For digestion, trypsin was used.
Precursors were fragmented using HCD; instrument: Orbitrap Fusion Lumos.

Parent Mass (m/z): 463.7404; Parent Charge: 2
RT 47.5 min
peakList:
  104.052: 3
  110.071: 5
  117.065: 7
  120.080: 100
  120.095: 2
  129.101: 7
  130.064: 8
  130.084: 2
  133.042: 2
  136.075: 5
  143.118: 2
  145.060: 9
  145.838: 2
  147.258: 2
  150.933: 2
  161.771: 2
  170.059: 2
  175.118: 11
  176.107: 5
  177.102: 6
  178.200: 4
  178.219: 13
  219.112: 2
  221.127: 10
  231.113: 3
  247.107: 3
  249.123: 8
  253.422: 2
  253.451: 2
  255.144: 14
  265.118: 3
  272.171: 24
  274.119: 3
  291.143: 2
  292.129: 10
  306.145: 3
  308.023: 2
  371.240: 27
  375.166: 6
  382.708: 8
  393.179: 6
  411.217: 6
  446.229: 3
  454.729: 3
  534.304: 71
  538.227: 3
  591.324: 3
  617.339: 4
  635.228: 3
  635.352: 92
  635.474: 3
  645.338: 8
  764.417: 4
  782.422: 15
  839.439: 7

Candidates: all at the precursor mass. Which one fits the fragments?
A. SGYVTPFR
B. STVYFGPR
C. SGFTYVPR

Chosen: C (SGFTYVPR). Matching the b and y ions to the spectrum gives 4 for A, 3 for B and 10 for C.

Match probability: 99%
Labelled peaks: 175.12 y1 | 272.17 y2 | 371.24 y3 | 534.30 y4 | 635.35 y5 | 782.42 y6 | 839.44 y7 | 145.06 b2 | 292.13 b3 | 393.18 b4 | 255.14 y2-NH3 | 617.34 y5-H2O | 764.42 y6-H2O | 382.71 y6-H2O++ | 411.22 y7-H2O++ | 274.12 b3-H2O | 375.17 b4-H2O | 538.23 b5-H2O | 117.07 a2 | 454.73 precursor-H2O++ | 221.13 FT-CO internal | 231.11 FT-H2O internal | 247.11 TY-H2O internal | 249.12 FT internal | 265.12 TY internal | 306.15 GFT internal | 120.08 imm F | 136.08 imm Y